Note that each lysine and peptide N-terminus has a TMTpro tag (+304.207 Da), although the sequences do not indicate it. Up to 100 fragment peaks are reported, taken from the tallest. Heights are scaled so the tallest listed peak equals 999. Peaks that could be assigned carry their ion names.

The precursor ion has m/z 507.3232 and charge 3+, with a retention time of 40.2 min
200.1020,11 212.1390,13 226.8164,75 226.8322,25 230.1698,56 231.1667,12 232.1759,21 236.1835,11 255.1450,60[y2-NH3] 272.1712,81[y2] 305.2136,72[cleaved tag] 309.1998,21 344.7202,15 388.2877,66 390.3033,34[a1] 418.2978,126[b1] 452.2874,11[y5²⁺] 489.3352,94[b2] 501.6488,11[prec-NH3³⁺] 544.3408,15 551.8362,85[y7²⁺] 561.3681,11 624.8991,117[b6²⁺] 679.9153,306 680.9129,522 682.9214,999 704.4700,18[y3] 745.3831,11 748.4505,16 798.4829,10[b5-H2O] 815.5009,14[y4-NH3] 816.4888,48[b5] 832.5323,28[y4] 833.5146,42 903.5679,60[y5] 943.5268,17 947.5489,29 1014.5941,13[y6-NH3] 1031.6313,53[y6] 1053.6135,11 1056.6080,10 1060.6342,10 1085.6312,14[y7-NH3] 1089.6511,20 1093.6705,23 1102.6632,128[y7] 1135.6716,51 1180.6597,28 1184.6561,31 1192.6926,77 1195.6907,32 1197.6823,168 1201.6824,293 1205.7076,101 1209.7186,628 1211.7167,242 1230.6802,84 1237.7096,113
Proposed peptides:
1) LAQAQKPR [99%]
PTMs: only the fixed ones
Elemental formula: C55[13C]14H120N16[15N]4O17
Calculated mass: 1518.9491 Da
Explained intensity: 20%
Bonds covered: 6 of 7
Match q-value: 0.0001
Measured neutral mass: 1518.948 Da
Order not fixed by the main ion series: P7-R8

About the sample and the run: Enzyme used for proteolysis: trypsin. Data were collected on Orbitrap Fusion Lumos.